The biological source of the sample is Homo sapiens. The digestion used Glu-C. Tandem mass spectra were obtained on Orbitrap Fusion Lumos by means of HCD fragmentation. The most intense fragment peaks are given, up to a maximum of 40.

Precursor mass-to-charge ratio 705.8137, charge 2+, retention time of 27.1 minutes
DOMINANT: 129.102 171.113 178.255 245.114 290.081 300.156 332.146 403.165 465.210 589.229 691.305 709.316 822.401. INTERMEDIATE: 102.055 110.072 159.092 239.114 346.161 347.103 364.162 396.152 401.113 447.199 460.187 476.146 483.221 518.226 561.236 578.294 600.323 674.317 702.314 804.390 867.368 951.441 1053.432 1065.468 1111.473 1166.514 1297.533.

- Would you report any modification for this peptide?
  Yes, this peptide has carbamidomethylation on C4.

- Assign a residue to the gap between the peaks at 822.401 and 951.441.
  Between the peaks lies a gap of 129.040, matching glutamate (E), for which the residue mass is 129.043.

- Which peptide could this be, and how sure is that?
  {"LGEC[+57.0215]ELPEHTPE": "very high"}

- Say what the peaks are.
  102.055 immonium E; 110.072 immonium H; 171.113 b2; 239.114 HT internal; 245.114 y2; 290.081 EC[+57.0215] internal; 300.156 b3; 346.161 y3; 347.103 GEC[+57.0215] internal; 364.162 PEH internal; 403.165 C[+57.0215]EL internal; 460.187 b4; 465.210 y4-H2O; 476.146 GEC[+57.0215]E internal; 483.221 y4; 561.236 a5; 589.229 b5; 674.317 a6; 691.305 y6-H2O; 702.314 b6; 709.316 y6; 804.390 y7-H2O; 822.401 y7; 951.441 y8; 1065.468 b9; 1111.473 y9; 1166.514 b10; 1297.533 y11

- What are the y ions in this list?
  y2, y3, y4, y6, y7, y8, y9 and y11.